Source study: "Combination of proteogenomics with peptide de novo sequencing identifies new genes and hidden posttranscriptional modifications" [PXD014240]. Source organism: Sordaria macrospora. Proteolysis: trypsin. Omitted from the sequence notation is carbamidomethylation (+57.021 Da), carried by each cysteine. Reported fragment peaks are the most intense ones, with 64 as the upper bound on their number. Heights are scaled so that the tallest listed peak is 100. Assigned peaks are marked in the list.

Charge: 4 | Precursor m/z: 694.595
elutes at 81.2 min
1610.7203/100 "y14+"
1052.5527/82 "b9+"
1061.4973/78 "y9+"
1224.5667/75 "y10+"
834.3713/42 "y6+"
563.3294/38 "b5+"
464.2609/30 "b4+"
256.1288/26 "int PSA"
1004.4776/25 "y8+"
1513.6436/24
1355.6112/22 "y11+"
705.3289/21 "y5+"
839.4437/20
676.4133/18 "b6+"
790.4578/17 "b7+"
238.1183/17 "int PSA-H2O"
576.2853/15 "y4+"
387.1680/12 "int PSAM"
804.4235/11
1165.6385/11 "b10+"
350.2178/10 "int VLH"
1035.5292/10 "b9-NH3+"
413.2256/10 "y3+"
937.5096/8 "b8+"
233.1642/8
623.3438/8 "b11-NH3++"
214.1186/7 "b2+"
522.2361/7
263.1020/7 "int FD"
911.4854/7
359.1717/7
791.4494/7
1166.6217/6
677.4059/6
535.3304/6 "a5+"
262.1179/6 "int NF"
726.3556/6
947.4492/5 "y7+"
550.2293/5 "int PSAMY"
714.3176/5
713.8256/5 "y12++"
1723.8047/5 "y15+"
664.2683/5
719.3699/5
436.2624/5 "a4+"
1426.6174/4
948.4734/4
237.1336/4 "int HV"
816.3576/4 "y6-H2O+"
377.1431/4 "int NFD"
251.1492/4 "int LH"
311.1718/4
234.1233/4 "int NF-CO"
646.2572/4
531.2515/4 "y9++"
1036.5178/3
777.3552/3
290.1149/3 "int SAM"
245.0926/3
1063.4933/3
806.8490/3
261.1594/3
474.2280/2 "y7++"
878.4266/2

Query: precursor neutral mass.
2774.351 Da, calculated as (m/z − 1.00728) × 4.

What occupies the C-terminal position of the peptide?
R (arginine).

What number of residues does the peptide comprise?
24 residues.

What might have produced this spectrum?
{"NVLHVINFDLPSAMYGGIEEYTHR": 0.99}

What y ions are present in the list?
y3, y4, y5, y6, y7, y8, y9, y10, y11, y12, y14 and y15.

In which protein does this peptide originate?
RNA helicase (SMACR_05246, A0A8S8ZUH8), residues 482 to 505.